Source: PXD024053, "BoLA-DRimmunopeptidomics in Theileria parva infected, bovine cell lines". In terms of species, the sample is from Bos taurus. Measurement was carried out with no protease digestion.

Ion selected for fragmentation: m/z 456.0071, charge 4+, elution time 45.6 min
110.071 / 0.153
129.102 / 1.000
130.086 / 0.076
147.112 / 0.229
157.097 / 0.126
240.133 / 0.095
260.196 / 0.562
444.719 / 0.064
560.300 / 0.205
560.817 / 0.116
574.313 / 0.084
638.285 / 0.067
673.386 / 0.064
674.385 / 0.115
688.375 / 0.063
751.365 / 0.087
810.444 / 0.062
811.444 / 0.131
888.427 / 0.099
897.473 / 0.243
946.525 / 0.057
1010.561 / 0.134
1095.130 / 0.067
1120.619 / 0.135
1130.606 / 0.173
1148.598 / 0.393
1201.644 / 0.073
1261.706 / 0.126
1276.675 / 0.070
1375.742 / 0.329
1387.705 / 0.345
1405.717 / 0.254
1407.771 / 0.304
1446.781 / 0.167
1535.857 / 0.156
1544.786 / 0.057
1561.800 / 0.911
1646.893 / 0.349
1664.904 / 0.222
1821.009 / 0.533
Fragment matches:
- 147.112: y1 +K
- 260.196: y2 +I
- 560.300: y5 +NAD
- 673.386: y6 +L
- 810.444: y7 +H
- 897.473: y8 +S
- 1010.561: y9 +I
- 574.313: y10²⁺ +H
- 1407.771: y12 +FI
- 1535.857: y13 +K
- 1664.904: y14 +E
- 157.097: b2 +GV
- 674.385: b6
- 811.444: b7 +H
- 1261.706: b11
- 1375.742: b12 +N
- 688.375: b12²⁺
- 1446.781: b13 +A
- 1561.800: b14 +D
- 130.086: y1-NH3
- 1646.893: y14-H2O
- 1130.606: b10-H2O
- 1544.786: b14-NH3
- 129.102: a2
- 110.071: imm(H)
Sequence: GVEKFIHISHLNADIK
Est. probability: 99%
PTMs: none | Theoretical neutral mass: 1819.9945 Da | Bonds covered: 13 of 15 | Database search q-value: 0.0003 | From protein: NADH dehydrogenase [ubiquinone] 1 alpha subcomplex subunit 9, mitochondrial (NDUFA9, P34943) | Observed mass: 1819.999 Da